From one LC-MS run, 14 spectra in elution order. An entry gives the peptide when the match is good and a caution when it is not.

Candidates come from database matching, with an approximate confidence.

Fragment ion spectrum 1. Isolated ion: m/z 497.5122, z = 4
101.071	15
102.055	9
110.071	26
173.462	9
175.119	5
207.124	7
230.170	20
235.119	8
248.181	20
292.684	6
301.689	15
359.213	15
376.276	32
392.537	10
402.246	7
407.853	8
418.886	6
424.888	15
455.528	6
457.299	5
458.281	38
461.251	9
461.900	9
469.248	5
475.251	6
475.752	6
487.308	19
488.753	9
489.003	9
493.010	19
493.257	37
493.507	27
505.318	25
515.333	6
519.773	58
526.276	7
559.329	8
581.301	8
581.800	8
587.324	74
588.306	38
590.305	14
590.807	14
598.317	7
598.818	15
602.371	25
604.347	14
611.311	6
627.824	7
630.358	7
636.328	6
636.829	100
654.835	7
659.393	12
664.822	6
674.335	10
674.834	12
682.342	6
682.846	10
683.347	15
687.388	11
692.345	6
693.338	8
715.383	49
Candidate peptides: unknown

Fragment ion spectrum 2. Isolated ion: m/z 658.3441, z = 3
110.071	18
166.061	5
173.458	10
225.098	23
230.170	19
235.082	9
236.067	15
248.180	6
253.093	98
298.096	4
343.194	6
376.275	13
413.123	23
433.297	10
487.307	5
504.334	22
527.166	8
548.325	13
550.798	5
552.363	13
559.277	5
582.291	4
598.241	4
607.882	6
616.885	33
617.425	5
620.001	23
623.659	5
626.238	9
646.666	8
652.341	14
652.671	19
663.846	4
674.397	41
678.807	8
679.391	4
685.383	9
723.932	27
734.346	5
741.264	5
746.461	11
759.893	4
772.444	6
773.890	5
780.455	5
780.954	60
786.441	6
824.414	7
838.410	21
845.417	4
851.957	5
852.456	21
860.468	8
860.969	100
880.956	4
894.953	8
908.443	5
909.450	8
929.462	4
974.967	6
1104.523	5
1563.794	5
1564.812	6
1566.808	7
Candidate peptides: {"DHC[Carbamidomethyl]NVDEK[TMT6plex]EIQK[TMT6plex]": "99%"}
Precursor mass error: +0.8 ppm
Bonds covered: 11 of 11
Order taken from the database: none
Fragment matches: immonium H 110.071; a(2) 225.098; tag ion 230.170; b(2)-H2O 235.082; b(2) 253.093; int(HC[Carbamidomethyl]) 298.096; y(1) 376.275; b(3) 413.123; y(2)-NH3 487.307; y(2) 504.334; b(4) 527.166; y(5)^2+ 552.363; a(5) 598.241; y(6)-H2O^2+ 607.882; y(6)^2+ 616.885; y(11)^3+ 620.001; b(5) 626.238; precursor-H2O^3+ 652.341; precursor-NH3^3+ 652.671; y(7)^2+ 674.397; b(9)^2+ 678.807; y(8)^2+ 723.932; b(6) 741.264; y(4) 746.461; y(9)-NH3^2+ 772.444; y(9)^2+ 780.954; y(10)-H2O^2+ 851.957; y(10)-NH3^2+ 852.456; y(10)^2+ 860.969

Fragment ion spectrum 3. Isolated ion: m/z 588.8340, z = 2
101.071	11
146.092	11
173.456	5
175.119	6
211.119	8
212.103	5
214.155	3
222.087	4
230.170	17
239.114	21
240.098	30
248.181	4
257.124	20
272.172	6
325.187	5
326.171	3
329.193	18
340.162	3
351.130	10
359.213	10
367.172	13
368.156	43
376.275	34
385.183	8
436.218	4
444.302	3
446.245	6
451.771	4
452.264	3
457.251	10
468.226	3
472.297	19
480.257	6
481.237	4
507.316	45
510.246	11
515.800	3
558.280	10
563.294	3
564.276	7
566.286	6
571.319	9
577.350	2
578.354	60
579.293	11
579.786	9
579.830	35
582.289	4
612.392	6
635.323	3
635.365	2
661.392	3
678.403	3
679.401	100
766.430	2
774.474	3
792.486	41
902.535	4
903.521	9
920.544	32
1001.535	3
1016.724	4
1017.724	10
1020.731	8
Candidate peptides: {"QQQLTAMK[TMT6plex]": "99%"}
Precursor mass error: -0.1 ppm
Bonds covered: 6 of 7
Order taken from the database: none
Fragment matches: a(1) 101.071; tag ion 230.170; b(2)-H2O 239.114; b(2)-NH3 240.098; b(2) 257.124; b(3)-H2O 367.172; b(3)-NH3 368.156; y(1) 376.275; b(3) 385.183; y(6)-H2O^2+ 451.771; y(6)-NH3^2+ 452.264; b(4)-H2O 480.257; b(4)-NH3 481.237; y(2) 507.316; y(7)-H2O^2+ 515.800; y(3) 578.354; precursor-H2O^2+ 579.830; b(5)-NH3 582.289; y(4)-H2O 661.392; y(4) 679.401; y(5)-H2O 774.474; y(5) 792.486; y(6)-H2O 902.535; y(6)-NH3 903.521; y(6) 920.544

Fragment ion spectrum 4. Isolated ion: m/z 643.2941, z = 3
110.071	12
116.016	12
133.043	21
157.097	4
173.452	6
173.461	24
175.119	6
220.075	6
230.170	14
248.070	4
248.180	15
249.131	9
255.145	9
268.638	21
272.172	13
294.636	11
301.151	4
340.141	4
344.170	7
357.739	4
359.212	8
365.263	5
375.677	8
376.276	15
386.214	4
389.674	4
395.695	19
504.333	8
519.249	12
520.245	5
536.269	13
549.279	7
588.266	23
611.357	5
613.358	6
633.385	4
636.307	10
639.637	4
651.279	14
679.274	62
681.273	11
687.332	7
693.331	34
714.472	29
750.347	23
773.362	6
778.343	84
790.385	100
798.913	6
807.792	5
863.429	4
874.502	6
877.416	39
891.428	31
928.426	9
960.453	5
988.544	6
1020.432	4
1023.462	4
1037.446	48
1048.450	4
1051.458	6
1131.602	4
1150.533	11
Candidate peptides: {"[TMT6plex]-EC[Carbamidomethyl]C[Carbamidomethyl]VIC[Carbamidomethyl]SPGSYNPR": "99%"}
Precursor mass error: +0.8 ppm
Bonds covered: 13 of 13
Order taken from the database: none
Fragment matches: immonium C(cam) 133.043; y(1) 175.119; int(C[Carbamidomethyl]S-CO) 220.075; tag ion 230.170; int(C[Carbamidomethyl]S) 248.070; y(2)-NH3 255.145; y(2) 272.172; b(1) 359.212; y(3) 386.214; y(7)^2+ 395.695; b(2) 519.249; y(4) 549.279; y(5) 636.307; a(3) 651.279; b(3) 679.274; y(6) 693.331; a(4) 750.347; y(7)-NH3 773.362; b(4) 778.343; y(7) 790.385; a(5) 863.429; y(8) 877.416; b(5) 891.428; a(6) 1023.462; y(9) 1037.446; b(6) 1051.458; y(10) 1150.533

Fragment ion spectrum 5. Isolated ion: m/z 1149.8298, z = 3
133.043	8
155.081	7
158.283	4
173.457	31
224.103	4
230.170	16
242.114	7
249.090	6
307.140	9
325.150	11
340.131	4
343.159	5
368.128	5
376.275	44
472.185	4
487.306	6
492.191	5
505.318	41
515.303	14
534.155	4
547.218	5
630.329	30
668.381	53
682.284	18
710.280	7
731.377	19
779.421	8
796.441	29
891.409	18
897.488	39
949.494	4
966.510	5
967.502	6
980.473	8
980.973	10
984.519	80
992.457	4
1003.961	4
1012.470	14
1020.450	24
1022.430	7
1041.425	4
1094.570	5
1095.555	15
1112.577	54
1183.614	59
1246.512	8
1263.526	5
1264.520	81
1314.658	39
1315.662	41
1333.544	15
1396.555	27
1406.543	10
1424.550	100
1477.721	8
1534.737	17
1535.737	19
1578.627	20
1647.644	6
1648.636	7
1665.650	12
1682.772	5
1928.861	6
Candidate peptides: {"[TMT6plex]-GK[Succinyl]DTC[Carbamidomethyl]EEDC[Carbamidomethyl]PGSTM[Oxidation]GYMAQSTQYEK[TMT6plex]": "90%"}
Precursor mass error: +0.3 ppm
Bonds covered: 20 of 24
Order taken from the database: G1-K2, E7-D8, P10-G11, T13-M14
Fragment matches: immonium C(cam) 133.043; int(PG) 155.081; int(PGS-H2O) 224.103; tag ion 230.170; int(PGS) 242.114; int(TM[Oxidation]) 249.090; int(PGST) 343.159; int(M[Oxidation]GY) 368.128; y(1) 376.275; a(2) 487.306; y(2) 505.318; b(2) 515.303; int(PGSTM[Oxidation]G) 547.218; b(3) 630.329; y(3) 668.381; b(4) 731.377; y(4)-NH3 779.421; y(4) 796.441; b(5) 891.409; y(5) 897.488; y(6)-H2O 966.510; y(6)-NH3 967.502; y(16)-CH4SO^2+ 980.473; y(16)-CH4SO^2+ M+1 980.973; y(6) 984.519; a(6) 992.457; y(16)-NH3^2+ 1003.961; y(16)^2+ 1012.470; b(6) 1020.450; y(7)-H2O 1094.570; y(7)-NH3 1095.555; y(7) 1112.577; y(8) 1183.614; b(8)-H2O 1246.512; b(8) 1264.520; y(9) 1314.658; y(9) M+1 1315.662; a(9) 1396.555; b(9)-H2O 1406.543; b(9) 1424.550; y(10) 1477.721; y(11) 1534.737; y(11) M+1 1535.737; b(11) 1578.627; b(12)-H2O 1647.644; b(12)-NH3 1648.636; b(12) 1665.650

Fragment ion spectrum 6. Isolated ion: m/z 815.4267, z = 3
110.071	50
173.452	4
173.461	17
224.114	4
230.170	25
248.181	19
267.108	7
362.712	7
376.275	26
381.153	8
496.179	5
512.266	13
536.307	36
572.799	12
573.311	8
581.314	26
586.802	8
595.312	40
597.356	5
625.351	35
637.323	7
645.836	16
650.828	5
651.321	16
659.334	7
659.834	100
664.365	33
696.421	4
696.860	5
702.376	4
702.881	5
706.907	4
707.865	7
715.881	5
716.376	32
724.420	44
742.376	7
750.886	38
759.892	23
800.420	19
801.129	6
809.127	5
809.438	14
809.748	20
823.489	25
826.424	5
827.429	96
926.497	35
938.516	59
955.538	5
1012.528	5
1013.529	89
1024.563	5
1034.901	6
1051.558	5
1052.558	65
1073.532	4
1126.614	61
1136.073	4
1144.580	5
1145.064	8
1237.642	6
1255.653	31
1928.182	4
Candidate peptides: {"[TMT6plex]-NGQ[Ammonia-loss]LVVDNHEISVYQC[Carbamidomethyl]K[TMT6plex]": "45%", "[TMT6plex]-N[Ammonia-loss]GQLVVDNHEISVYQC[Carbamidomethyl]K[TMT6plex]": "25%", "something else": "30%"}
These differ only in where the modification sits.
Fragment matches (first sequence): immonium H 110.071; tag ion 230.170; int(HE) 267.108; y(1) 376.275; int(NHE) 381.153; int(DNHE) 496.179; b(3) 512.266; y(2) 536.307; b(9)-NH3^2+ 586.802; b(9)^2+ 595.312; a(4) 597.356; b(4) 625.351; b(10)-H2O^2+ 650.828; b(10)-NH3^2+ 651.321; b(10)^2+ 659.834; y(3) 664.365; a(5) 696.421; y(9)^2+ 696.860; b(11)-NH3^2+ 707.865; b(11)^2+ 716.376; b(5) 724.420; b(12)-H2O^2+ 750.886; b(12)^2+ 759.892; b(13)-H2O^2+ 800.420; precursor-NH3^3+ 809.748; b(6) 823.489; y(4) 827.429; y(5) 926.497; b(7) 938.516; y(6) 1013.529; a(8) 1024.563; b(8) 1052.558; y(7) 1126.614; y(8)-H2O 1237.642; y(8) 1255.653

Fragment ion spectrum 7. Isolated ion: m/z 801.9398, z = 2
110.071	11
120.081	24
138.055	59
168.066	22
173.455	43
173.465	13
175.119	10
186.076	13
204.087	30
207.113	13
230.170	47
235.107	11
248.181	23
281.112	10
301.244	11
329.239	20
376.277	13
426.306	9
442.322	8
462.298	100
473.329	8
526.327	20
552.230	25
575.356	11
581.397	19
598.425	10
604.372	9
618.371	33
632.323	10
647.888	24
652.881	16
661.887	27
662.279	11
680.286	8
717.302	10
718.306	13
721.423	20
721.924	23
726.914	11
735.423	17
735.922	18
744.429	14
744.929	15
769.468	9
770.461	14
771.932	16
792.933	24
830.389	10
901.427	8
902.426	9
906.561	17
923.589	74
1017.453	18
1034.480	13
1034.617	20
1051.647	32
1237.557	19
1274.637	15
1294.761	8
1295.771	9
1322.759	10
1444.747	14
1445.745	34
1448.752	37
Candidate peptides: {"[TMT6plex]-VIRPLDQPSSFD": "99%"}
Precursor mass error: +2.1 ppm
Bonds covered: 8 of 11
Order taken from the database: P4-D6, P8-S9
Fragment matches: immonium F 120.081; int(SF-CO) 207.113; tag ion 230.170; int(SF) 235.107; y(2) 281.112; a(1) 301.244; b(1) 329.239; b(2) 442.322; b(6)^2+ 462.298; b(7)^2+ 526.327; y(5) 552.230; b(3)-NH3 581.397; b(3) 598.425; b(9)^2+ 618.371; b(10)-H2O^2+ 652.881; b(10)^2+ 661.887; y(6)-H2O 662.279; y(6) 680.286; b(11)-NH3^2+ 726.914; b(11)^2+ 735.423; b(11)^2+ M+1 735.922; precursor-H2O^2+ 792.933; b(6)-NH3 906.561; b(6) 923.589; b(7)-NH3 1034.617; b(7) 1051.647; y(11) 1274.637; a(10) 1294.761; a(10) M+1 1295.771; b(10) 1322.759

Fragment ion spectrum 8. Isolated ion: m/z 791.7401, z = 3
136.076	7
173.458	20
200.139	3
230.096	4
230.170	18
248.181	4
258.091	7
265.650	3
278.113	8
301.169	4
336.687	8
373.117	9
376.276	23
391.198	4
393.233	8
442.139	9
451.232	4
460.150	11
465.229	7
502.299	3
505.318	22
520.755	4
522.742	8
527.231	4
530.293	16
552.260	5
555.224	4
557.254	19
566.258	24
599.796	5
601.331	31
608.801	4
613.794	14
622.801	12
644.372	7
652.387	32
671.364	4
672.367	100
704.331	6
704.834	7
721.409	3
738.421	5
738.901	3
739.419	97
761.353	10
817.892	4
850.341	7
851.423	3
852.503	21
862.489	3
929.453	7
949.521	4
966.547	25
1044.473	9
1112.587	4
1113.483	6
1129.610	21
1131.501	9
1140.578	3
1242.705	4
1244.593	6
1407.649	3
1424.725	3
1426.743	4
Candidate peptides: {"[TMT6plex]-YHAAPC[Carbamidomethyl]N[Deamidated]SIYNISFEK[TMT6plex]": "99%"}
Precursor mass error: +4.5 ppm
Bonds covered: 14 of 15
Order taken from the database: P5-C6
Fragment matches: immonium Y 136.076; int(PC[Carbamidomethyl]-CO) 230.096; tag ion 230.170; int(PC[Carbamidomethyl]) 258.091; b(2)^2+ 265.650; int(YN) 278.113; b(3)^2+ 301.169; b(4)^2+ 336.687; int(PC[Carbamidomethyl]N[Deamidated]) 373.117; y(1) 376.276; int(IYN) 391.198; b(1) 393.233; int(PC[Carbamidomethyl]N[Deamidated]S) 460.150; b(6)^2+ 465.229; a(2) 502.299; y(2) 505.318; b(7)^2+ 522.742; b(2) 530.293; b(8)-H2O^2+ 557.254; b(8)^2+ 566.258; b(3) 601.331; b(9)-H2O^2+ 613.794; b(9)^2+ 622.801; a(4) 644.372; y(3) 652.387; b(4) 672.367; b(10)^2+ 704.331; b(10)^2+ M+1 704.834; y(4)-H2O 721.409; y(4) 739.419; b(11)^2+ 761.353; b(12)^2+ 817.892; y(12)^2+ 851.423; y(5) 852.503; b(6) 929.453; y(6)-NH3 949.521; y(6) 966.547; b(7) 1044.473; y(7)-NH3 1112.587; y(7) 1129.610; b(8) 1131.501; y(8) 1242.705; b(9) 1244.593; b(10) 1407.649; y(10)-H2O 1426.743

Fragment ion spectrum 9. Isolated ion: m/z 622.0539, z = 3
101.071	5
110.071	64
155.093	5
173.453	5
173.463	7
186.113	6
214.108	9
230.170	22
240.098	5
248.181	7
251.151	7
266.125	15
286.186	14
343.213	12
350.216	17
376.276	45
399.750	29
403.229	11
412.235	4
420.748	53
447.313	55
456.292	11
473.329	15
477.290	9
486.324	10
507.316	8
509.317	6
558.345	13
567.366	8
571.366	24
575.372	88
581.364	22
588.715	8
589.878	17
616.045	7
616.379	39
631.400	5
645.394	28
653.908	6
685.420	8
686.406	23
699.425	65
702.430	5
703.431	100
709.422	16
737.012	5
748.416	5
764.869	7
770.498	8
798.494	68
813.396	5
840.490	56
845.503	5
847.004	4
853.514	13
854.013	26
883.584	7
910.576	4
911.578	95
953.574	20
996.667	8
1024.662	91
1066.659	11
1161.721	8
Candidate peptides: {"[TMT6plex]-LK[Succinyl]QVLLHQQAK[TMT6plex]": "90%"}
Precursor mass error: +2.7 ppm
Bonds covered: 9 of 10
Order taken from the database: L1-K2
Fragment matches: immonium Q 101.071; immonium H 110.071; tag ion 230.170; int(LH) 251.151; int(HQ) 266.125; b(2)^2+ 286.186; b(3)^2+ 350.216; y(1) 376.276; b(4)^2+ 399.750; y(5)-NH3^2+ 412.235; y(5)^2+ 420.748; y(2) 447.313; b(5)^2+ 456.292; y(6)^2+ 477.290; y(3)-NH3 558.345; b(2) 571.366; y(3) 575.372; b(7)^2+ 581.364; precursor-H2O^3+ 616.045; precursor-NH3^3+ 616.379; b(8)^2+ 645.394; y(4)-H2O 685.420; y(4)-NH3 686.406; b(3) 699.425; y(4) 703.431; b(9)^2+ 709.422; a(4) 770.498; b(4) 798.494; y(5) 840.490; a(5) 883.584; b(5) 911.578; y(6) 953.574; a(6) 996.667; b(6) 1024.662; y(7) 1066.659; b(7) 1161.721

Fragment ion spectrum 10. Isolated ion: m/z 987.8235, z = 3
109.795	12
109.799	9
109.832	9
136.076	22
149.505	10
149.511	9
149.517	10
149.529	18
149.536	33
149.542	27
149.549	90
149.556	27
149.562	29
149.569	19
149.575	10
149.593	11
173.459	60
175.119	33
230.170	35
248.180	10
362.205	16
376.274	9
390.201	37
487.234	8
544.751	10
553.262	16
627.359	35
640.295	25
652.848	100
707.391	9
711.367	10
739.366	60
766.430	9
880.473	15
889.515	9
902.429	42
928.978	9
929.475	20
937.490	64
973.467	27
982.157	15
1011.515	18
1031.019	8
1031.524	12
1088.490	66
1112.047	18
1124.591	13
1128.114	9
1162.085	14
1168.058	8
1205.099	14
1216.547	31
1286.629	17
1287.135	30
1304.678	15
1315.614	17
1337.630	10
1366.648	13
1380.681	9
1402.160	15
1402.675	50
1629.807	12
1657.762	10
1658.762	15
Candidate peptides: {"[TMT6plex]-C[Carbamidomethyl]YSVYADQVNIDYLMNRPQNLR": "99%"}
Precursor mass error: +0.4 ppm
Bonds covered: 13 of 21
Order taken from the database: N10-D12, Y13-R17, P18-N20
Fragment matches: immonium Y 136.076; y(1) 175.119; tag ion 230.170; a(1) 362.205; b(1) 390.201; b(2) 553.262; y(5) 627.359; b(3) 640.295; y(10)^2+ 652.848; a(4) 711.367; b(4) 739.366; y(6)-NH3 766.430; y(7)-NH3 880.473; b(5) 902.429; y(15)-NH3^2+ 928.978; y(15)^2+ 937.490; b(6) 973.467; precursor-NH3^3+ 982.157; y(8)-NH3 1011.515; b(7) 1088.490; y(18)^2+ 1112.047; y(9)-NH3 1124.591; b(17)^2+ 1168.058; y(20)^2+ 1205.099; b(8) 1216.547; y(21)^2+ 1286.629; y(21)^2+ M+1 1287.135; y(10) 1304.678; b(9) 1315.614; b(20)^2+ 1337.630; y(11)-NH3 1402.675; y(13)-NH3 1629.807; b(12) 1657.762; b(12) M+1 1658.762

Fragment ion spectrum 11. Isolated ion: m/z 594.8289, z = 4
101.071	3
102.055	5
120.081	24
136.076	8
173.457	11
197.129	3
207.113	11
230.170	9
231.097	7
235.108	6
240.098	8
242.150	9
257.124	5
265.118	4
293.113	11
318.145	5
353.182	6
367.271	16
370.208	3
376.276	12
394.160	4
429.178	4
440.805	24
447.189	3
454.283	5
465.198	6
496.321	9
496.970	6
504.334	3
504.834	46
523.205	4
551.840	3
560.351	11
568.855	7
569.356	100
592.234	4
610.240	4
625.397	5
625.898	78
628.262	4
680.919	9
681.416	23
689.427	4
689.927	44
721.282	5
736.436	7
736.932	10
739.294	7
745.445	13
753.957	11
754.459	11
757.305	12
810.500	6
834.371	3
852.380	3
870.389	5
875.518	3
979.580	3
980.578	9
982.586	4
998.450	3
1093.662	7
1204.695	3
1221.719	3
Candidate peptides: {"FSTEYELQQLEQFK[TMT6plex]K[TMT6plex]": "99%"}
Precursor mass error: +3.6 ppm
Bonds covered: 12 of 14
Order taken from the database: F1-S2, T3-E4
Fragment matches: immonium Q 101.071; immonium E 102.055; immonium F 120.081; immonium Y 136.076; a(2) 207.113; tag ion 230.170; int(TE) 231.097; b(2) 235.108; int(LQ) 242.150; int(QQ) 257.124; int(EY-CO) 265.118; int(EY) 293.113; b(3)-H2O 318.145; y(2)^2+ 367.271; int(LQQ) 370.208; y(1) 376.276; int(TEY) 394.160; y(3)^2+ 440.805; b(4)-H2O 447.189; b(4) 465.198; y(4)-NH3^2+ 496.321; y(4)^2+ 504.834; int(TEYE) 523.205; y(5)-H2O^2+ 560.351; y(5)^2+ 569.356; y(6)^2+ 625.898; b(5) 628.262; y(7)-H2O^2+ 680.919; y(7)-NH3^2+ 681.416; y(7)^2+ 689.927; b(6)-H2O 739.294; y(8)-NH3^2+ 745.445; y(8)^2+ 753.957; y(8)^2+ M+1 754.459; b(6) 757.305; y(9)^2+ 810.500; b(7)-H2O 852.380; b(7) 870.389; b(8) 998.450

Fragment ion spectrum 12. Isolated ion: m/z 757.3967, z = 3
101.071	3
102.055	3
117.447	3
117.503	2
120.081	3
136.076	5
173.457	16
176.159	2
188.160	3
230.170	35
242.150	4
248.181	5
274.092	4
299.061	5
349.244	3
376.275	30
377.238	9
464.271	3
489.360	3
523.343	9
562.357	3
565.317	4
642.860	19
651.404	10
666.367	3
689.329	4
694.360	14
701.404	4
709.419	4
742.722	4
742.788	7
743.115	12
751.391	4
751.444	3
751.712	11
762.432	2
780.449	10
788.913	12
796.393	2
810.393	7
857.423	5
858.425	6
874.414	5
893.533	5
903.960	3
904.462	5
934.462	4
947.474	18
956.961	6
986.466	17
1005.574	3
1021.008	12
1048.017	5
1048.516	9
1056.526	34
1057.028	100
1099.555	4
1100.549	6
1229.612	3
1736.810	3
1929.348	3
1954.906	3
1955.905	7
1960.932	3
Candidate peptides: none found

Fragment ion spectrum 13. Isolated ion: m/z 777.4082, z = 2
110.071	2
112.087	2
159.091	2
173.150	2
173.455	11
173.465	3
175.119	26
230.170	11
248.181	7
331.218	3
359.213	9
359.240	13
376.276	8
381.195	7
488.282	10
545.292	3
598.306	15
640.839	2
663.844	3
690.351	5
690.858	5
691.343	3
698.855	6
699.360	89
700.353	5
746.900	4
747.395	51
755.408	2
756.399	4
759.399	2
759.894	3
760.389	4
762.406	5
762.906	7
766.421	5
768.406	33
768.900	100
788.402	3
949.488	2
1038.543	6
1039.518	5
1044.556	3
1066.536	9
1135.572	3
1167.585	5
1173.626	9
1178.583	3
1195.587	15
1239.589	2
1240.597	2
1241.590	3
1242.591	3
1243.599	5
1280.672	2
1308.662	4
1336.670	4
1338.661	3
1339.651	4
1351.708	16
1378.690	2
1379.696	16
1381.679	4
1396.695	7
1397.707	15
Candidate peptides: {"[TMT6plex]-EWSGLLEELAR with a sodium ion in place of a proton (+21.982 Da) (unlocalised)": "90%"}
Fragment matches: immonium R-NH3 112.087; immonium W 159.091; y(1) 175.119; tag ion 230.170; a(1) 331.218; b(1) 359.213; y(3) 359.240; y(4) 488.282; b(2) 545.292; y(10)^2+ 598.306; precursor-H2O^2+ 768.406; precursor-NH3^2+ 768.900; a(7) 1038.543; b(7) 1066.536; a(8) 1167.585; y(10)-NH3 1178.583; b(8) 1195.587; a(9) 1280.672; b(9) 1308.662; a(10) 1351.708; b(10) 1379.696

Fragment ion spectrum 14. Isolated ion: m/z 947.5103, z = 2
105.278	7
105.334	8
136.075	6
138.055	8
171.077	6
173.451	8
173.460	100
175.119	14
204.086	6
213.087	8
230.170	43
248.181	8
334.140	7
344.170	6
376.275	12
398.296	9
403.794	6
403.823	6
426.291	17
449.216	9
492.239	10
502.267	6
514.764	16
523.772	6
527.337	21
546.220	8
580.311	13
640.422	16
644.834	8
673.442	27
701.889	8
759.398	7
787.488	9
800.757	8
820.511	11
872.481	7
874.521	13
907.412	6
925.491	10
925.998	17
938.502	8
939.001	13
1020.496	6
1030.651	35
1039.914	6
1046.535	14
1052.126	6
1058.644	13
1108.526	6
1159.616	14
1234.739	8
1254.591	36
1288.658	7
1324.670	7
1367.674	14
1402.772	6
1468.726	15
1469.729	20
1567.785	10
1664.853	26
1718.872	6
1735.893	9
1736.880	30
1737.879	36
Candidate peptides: {"[TMT6plex]-PVTIFSLATNEMWR": "99%"}
Precursor mass error: +2.1 ppm
Bonds covered: 10 of 13
Order taken from the database: T9-E11, M12-W13
Fragment matches: y(1) 175.119; tag ion 230.170; y(2)-NH3 344.170; a(2) 398.296; b(2) 426.291; y(3) 492.239; b(3) 527.337; b(4) 640.422; b(5) 787.488; b(6) 874.521; y(7) 907.412; precursor-H2O^2+ 938.502; precursor-NH3^2+ 939.001; y(8) 1020.496; a(8) 1030.651; b(8) 1058.644; y(10) 1254.591; y(11) 1367.674; b(11) 1402.772; y(12) 1468.726; y(12) M+1 1469.729; y(13) 1567.785

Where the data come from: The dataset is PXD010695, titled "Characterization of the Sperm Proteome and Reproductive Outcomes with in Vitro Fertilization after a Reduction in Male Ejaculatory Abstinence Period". The sample derives from Homo sapiens. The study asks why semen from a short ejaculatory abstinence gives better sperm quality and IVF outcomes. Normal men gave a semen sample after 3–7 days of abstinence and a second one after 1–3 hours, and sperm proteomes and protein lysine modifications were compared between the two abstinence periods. The sample: material: sperm from semen; clinical group: normal. Digest: trypsin. The peptide ions were fragmented by HCD; the mass spectrometer was Orbitrap Fusion.